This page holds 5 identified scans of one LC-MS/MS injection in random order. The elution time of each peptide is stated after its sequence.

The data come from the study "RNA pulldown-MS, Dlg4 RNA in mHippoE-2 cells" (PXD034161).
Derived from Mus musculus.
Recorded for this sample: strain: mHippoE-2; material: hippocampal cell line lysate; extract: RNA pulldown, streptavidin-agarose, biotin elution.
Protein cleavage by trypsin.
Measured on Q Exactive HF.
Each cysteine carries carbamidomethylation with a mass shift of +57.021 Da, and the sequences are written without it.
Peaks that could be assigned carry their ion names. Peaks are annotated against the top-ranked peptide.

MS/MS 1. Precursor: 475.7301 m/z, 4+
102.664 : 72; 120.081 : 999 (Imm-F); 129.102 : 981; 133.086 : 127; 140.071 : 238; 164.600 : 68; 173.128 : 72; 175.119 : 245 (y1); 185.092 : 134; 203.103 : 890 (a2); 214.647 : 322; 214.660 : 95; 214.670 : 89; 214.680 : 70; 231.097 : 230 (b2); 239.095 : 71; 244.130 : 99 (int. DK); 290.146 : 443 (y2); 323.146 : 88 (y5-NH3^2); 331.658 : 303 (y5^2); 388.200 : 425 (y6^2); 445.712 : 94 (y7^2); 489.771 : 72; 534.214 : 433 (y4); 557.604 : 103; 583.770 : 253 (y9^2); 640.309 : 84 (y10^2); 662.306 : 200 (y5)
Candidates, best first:
#1 TEFDKLFEDLKEDDR, 99%
Recorded at 74.8 min

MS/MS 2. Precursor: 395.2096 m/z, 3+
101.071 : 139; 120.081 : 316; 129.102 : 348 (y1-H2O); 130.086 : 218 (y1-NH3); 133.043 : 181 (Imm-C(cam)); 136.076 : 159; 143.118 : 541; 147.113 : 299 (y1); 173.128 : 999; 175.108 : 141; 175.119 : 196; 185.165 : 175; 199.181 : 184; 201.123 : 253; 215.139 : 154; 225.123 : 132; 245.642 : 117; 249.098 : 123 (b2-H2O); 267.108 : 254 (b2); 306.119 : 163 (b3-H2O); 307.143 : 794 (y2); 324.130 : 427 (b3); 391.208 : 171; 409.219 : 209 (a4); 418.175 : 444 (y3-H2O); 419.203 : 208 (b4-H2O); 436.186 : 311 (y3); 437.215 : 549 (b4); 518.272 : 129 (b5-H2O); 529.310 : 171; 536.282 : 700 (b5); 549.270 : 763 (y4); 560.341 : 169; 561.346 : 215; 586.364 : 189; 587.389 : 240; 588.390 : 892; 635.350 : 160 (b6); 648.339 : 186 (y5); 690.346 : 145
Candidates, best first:
#1 EHGIVVLECK, 99%
Recorded at 45.9 min

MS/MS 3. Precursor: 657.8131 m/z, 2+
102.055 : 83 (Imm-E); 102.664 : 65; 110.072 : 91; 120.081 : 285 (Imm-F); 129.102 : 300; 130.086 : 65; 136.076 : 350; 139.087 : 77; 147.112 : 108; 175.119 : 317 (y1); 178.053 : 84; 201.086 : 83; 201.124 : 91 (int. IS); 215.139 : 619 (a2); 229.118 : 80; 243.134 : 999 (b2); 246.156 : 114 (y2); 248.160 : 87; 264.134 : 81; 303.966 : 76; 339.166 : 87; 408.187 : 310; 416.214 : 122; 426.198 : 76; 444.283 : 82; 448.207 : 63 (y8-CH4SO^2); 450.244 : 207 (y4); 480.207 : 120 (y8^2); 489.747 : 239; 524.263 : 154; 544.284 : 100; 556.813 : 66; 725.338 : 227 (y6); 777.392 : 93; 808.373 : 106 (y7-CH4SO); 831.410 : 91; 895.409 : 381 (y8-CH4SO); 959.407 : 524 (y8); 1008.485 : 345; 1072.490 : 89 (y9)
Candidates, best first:
#1 LEISM[+15.9949]M[+15.9949]QGFAR, 99%
Recorded at 50.2 min

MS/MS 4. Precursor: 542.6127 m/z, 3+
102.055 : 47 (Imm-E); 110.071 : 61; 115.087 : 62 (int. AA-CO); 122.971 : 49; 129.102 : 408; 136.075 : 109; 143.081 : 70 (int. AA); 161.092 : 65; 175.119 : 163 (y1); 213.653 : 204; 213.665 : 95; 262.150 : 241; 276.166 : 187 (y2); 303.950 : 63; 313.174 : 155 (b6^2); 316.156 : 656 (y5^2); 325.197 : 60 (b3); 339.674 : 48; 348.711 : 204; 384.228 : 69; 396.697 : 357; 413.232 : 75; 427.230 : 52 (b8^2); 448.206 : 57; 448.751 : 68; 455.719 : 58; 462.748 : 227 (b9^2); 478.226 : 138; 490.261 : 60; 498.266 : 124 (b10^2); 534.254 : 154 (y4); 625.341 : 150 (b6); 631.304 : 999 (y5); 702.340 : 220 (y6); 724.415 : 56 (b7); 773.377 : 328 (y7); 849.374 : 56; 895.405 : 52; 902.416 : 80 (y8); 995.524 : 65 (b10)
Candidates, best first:
#1 RPAKGDVEAAPEETR, 99%
Recorded at 29.2 min

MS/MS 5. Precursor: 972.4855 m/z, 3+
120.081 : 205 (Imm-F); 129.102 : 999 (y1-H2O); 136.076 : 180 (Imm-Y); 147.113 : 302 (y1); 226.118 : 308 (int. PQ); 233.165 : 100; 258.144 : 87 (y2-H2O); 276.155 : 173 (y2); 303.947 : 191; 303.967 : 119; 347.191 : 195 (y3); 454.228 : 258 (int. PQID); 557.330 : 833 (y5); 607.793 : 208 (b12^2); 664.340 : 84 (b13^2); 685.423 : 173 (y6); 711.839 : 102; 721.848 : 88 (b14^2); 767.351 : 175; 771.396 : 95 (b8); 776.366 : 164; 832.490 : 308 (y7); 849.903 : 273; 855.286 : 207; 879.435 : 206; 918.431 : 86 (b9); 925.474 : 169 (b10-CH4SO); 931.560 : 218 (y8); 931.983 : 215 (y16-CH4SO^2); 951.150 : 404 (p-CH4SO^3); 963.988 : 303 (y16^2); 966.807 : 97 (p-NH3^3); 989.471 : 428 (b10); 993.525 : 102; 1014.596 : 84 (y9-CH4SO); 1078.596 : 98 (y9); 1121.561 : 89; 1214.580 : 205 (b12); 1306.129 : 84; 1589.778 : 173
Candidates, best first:
#1 LKGGTNAEM[+15.9949]APQIDYTMM[+15.9949]VFKPIAEK, 90%
#2 LKGGTNAEM[+15.9949]APQIDYTM[+15.9949]MVFKPIAEK, 10%
The doubt is over which residue is modified.
Recorded at 73.0 min